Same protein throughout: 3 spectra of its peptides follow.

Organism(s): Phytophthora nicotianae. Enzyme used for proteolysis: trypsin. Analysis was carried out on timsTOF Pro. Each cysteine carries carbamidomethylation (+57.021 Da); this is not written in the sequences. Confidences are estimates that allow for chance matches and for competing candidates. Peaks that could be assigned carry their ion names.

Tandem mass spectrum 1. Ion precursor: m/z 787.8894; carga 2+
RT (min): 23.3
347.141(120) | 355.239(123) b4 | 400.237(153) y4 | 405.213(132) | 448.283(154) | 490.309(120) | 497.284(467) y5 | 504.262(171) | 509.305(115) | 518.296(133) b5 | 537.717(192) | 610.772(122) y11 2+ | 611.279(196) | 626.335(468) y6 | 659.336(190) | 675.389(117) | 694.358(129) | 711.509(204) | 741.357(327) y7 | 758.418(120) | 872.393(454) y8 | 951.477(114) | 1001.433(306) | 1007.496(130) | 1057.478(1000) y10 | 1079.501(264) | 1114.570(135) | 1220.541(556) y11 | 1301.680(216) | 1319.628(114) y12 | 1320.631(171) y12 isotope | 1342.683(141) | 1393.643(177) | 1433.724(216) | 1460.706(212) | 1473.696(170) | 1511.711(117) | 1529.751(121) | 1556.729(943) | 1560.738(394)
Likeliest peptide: AALVYGQMN[+0.9840]EPPGAR
How sure: 99%

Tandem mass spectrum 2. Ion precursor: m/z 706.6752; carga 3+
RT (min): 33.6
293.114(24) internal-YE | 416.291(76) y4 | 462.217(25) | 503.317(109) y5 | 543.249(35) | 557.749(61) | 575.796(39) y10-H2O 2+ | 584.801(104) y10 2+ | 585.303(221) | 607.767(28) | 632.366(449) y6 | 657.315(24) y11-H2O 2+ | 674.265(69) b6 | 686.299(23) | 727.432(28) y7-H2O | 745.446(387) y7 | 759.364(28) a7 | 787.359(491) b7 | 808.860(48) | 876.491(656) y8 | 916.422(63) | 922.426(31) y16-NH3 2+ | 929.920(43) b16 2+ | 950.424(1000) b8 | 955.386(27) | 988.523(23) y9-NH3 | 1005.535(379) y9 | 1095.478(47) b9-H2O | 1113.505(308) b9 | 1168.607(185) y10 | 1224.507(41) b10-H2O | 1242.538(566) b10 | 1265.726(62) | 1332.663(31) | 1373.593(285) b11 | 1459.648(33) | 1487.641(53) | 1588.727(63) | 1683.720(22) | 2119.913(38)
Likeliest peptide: TREGN[+0.9840]DLYYEMIESGVIK
How sure: 90%

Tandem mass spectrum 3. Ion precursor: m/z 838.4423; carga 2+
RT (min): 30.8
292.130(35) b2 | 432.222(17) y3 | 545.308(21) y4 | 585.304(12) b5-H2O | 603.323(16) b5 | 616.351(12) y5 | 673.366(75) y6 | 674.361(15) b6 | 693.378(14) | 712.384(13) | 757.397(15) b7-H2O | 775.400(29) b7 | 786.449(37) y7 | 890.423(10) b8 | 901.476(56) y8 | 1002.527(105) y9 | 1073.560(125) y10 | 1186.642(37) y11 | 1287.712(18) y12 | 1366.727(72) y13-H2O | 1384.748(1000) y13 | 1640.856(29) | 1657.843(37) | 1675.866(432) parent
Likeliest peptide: YQPTLATDLGALQER
How sure: 99%

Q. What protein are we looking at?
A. ATP synthase subunit beta (AM587_10013144, W2GK80).

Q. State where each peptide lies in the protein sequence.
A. TREGNDLYYEMIESGVIK (208-225), AALVYGQMNEPPGAR (237-251), YQPTLATDLGALQER (303-317).

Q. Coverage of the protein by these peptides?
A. 10%, that is 48 of 501 residues.